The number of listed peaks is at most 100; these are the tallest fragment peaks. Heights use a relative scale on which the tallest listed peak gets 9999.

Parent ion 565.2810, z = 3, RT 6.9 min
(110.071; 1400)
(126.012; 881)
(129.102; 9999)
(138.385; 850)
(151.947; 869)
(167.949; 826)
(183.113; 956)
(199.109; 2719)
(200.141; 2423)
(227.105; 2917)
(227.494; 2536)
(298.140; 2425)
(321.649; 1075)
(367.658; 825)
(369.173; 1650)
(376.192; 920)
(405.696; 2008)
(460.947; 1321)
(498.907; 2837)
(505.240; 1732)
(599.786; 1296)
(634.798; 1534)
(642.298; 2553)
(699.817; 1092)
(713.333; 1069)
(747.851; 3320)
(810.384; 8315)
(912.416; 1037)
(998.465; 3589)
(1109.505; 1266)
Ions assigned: {"y3": 376.192, "y4": 505.240, "y5": 642.298, "y5++": 321.649, "y6": 713.333, "y7": 810.384, "y7++": 405.696, "y9": 998.465, "y12++": 634.798, "y14++": 747.851, "b2": 200.141, "y10-NH3": 1109.505, "b2-NH3": 183.113, "int TP": 199.109, "int PE": 227.105, "int PEA": 298.140, "imm H": 110.071}
Possible identities:
  AKPEAAQSTPAHENSR	0.99
Elemental formula: C69H112N24O26; Theoretical neutral mass: 1692.8180 Da; Mass error: +1.9 ppm; Explained intensity: 61%; Cleavages seen: 8 of 15; Organism: Bos taurus; Precursor neutral mass: 1692.821 Da; Order not fixed by the main ion series: A1-K2, P3-E4, A5-Q7, S8-T9, N14-R16

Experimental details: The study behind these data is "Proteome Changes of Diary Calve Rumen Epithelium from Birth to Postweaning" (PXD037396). The material is from Bos taurus. Digestion protease: trypsin. The fragmentation method was HCD, and the measurements were made on Q Exactive HF.